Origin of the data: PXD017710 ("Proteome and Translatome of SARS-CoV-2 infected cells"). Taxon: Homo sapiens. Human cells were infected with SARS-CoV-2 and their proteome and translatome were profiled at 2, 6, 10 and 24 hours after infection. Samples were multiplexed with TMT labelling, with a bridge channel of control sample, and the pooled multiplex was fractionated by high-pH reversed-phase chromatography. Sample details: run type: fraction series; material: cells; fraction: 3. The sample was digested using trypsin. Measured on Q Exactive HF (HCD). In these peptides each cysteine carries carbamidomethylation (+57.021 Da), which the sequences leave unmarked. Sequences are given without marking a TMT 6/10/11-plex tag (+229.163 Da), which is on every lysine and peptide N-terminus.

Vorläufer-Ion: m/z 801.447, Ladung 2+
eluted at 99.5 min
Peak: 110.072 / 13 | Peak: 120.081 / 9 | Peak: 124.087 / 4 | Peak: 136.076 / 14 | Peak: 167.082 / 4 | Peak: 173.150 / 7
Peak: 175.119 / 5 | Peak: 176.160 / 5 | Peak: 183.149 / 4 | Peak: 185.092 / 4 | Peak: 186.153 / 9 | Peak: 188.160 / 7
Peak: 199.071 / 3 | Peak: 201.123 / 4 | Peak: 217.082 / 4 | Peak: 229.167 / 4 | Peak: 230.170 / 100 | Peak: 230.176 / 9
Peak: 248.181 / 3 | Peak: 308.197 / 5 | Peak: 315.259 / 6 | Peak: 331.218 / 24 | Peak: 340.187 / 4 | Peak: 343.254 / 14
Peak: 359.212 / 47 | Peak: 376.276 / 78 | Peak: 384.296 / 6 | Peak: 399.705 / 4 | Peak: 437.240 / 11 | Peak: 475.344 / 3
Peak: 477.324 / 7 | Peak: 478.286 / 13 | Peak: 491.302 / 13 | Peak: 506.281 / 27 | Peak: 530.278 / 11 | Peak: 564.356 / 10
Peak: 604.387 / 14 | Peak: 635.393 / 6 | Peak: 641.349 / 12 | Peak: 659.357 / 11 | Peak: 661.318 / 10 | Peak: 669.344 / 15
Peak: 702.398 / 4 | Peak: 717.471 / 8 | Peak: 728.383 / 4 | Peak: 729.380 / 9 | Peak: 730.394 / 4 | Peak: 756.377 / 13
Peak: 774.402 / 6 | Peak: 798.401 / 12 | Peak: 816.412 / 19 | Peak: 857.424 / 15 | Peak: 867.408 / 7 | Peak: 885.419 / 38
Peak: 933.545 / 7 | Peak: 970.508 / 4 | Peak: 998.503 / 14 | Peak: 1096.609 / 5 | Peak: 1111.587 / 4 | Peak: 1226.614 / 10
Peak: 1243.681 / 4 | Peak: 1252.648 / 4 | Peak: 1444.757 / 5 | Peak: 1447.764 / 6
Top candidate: EFYSEILDK
Probability: 99%
PTMs: only the fixed ones; Chemical formula: C69[13C]8H118N12[15N]2O22; Theoretical neutral mass: 1600.8754 Da; Protein match: Large ribosomal subunit protein bL28m (MRPL28, Q13084); Neutral mass: 1600.879 Da; Residues whose order the peaks leave open: none
Identified fragments:
120.081 immonium F
136.076 immonium Y
199.071 int SE-H2O
217.082 int SE
230.170 tag ion
331.218 a1
359.212 b1
376.276 y1
478.286 a2
491.302 y2
506.281 b2
604.387 y3
641.349 a3
669.344 b3
717.471 y4
728.383 a4
756.377 b4
857.424 a5
867.408 b5-H2O
885.419 b5
933.545 y6
970.508 a6
998.503 b6
1096.609 y7
1111.587 b7
1226.614 b8
1243.681 y8